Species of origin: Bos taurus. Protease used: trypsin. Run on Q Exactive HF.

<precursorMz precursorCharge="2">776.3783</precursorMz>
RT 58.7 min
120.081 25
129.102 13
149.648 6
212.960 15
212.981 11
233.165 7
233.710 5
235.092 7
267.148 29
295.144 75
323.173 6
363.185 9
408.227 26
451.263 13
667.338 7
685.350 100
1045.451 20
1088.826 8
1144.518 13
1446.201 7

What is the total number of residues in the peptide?
It contains 13 residues.

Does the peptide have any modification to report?
Yes, it bears propionamide on C6.

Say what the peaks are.
y2 = 235.092; y3 = 363.185; y6 = 685.350; y9 = 1045.451; y10 = 1144.518; b2 = 295.144; b3 = 408.227; y6-H2O = 667.338; a2 = 267.148; PPQK internal = 451.263; imm F = 120.081

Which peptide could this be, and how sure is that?
FFIVAC[+71.0371]DPPQKTD, probability 99%

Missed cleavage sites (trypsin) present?
1 missed: after K11.

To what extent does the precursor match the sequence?
The error is -1.2 ppm relative to the theoretical m/z of 776.3792.

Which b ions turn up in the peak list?
b2 and b3.

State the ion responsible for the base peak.
Ion y6 is the peak at m/z 685.350: the last 6 residues (PPQKTD), charge 1+.